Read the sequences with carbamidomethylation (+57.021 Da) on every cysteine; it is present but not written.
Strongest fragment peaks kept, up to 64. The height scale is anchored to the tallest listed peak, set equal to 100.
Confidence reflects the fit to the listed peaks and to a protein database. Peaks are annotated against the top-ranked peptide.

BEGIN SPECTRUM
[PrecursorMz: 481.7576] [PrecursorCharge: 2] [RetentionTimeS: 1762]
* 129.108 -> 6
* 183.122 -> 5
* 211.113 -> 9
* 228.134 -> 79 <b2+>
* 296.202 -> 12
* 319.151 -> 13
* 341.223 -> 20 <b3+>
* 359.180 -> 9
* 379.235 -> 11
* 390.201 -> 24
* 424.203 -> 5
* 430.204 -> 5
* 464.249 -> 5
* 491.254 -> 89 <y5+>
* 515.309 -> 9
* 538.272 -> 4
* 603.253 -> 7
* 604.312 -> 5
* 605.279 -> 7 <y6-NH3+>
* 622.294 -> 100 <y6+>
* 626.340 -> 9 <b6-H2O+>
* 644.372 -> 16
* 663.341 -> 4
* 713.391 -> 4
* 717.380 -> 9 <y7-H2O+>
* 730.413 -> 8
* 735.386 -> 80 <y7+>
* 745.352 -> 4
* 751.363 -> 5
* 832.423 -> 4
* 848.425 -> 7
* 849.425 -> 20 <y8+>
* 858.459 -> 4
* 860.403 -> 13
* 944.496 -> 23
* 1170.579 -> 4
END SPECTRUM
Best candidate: LNIMTAGSR
Estimated confidence: near certain, 99%
Not ruled out: -
Modified residues: none | Formula: C39H71N13O13S | Error: -0.9 ppm | Intensity explained: 65% | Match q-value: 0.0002 | Organism: Mus musculus | Stretches of unproven order: T5-R9

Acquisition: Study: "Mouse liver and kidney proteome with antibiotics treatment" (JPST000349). The sample was sourced from Mus musculus. Sample details: material: kidney. Digestion was done with trypsin. For these measurements the instrument was TripleTOF 5600.